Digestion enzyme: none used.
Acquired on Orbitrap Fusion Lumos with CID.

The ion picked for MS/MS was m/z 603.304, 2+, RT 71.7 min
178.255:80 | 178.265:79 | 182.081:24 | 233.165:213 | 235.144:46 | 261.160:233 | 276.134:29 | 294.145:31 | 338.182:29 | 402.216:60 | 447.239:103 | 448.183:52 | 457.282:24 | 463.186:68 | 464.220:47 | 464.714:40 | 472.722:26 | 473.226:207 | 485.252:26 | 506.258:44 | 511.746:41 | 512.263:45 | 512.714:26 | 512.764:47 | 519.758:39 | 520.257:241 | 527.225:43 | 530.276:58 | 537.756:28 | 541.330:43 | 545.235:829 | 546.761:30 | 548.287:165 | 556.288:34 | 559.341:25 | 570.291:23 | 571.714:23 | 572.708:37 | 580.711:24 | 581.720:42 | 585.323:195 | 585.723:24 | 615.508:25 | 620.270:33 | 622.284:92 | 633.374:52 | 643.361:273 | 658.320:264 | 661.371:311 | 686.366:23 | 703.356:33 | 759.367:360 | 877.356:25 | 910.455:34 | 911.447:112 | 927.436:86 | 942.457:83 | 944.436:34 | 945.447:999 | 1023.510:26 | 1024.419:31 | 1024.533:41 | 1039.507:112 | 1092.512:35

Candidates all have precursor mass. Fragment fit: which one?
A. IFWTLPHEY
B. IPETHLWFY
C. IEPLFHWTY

A - IFWTLPHEY.

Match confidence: almost certain, 99%
Labelled peaks: 182.081 [y1], 233.165 [a2], 261.160 [b2], 447.239 [b3], 448.183 [y3], 464.220 [y7-H2O++], 473.226 [y7++], 512.764 [b8++], 527.225 [y4-H2O], 530.276 [b4-H2O], 537.756 [y8-H2O++], 545.235 [y4], 546.761 [y8++], 548.287 [b4], 633.374 [a5], 643.361 [b5-H2O], 658.320 [y5], 661.371 [b5], 759.367 [y6], 927.436 [y7-H2O], 945.447 [y7], 1024.533 [b8], 1092.512 [y8]
Probably co-isolated: QMLEFAFRY, charge 2, m/z 602.79; its peaks: 338.182 [y2], 485.252 [y3], 556.288 [y4], 703.356 [y5], 1023.510 [b8]